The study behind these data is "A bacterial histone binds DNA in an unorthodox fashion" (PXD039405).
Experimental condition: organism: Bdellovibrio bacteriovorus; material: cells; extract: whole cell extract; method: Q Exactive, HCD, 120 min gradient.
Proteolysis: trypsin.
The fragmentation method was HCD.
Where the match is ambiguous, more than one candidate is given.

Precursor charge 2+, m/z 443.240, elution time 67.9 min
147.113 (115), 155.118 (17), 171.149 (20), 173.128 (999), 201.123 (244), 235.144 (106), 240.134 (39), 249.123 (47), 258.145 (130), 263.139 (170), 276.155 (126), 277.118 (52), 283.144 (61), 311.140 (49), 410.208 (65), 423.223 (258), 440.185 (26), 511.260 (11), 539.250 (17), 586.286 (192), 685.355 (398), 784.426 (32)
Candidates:
- TVVYFEK	very strong
Intensity explained: 97%; Bonds covered: 6 of 6; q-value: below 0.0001; Source protein: Protein translocase subunit SecD (secD, Q6MKZ2); Location: 255-261; Taxon: Bdellovibrio bacteriovorus; Neutral mass: 884.465 Da; Residues whose order the peaks leave open: none
Annotation:
147.113,y1
173.128,a2
201.123,b2
235.144,VY-CO internal
249.123,FE-CO internal
258.145,y2-H2O
263.139,VY internal
276.155,y2
277.118,FE internal
283.144,YF-CO internal
311.140,YF internal
410.208,VYF internal
423.223,y3
440.185,YFE internal
539.250,VYFE internal
586.286,y4
685.355,y5
784.426,y6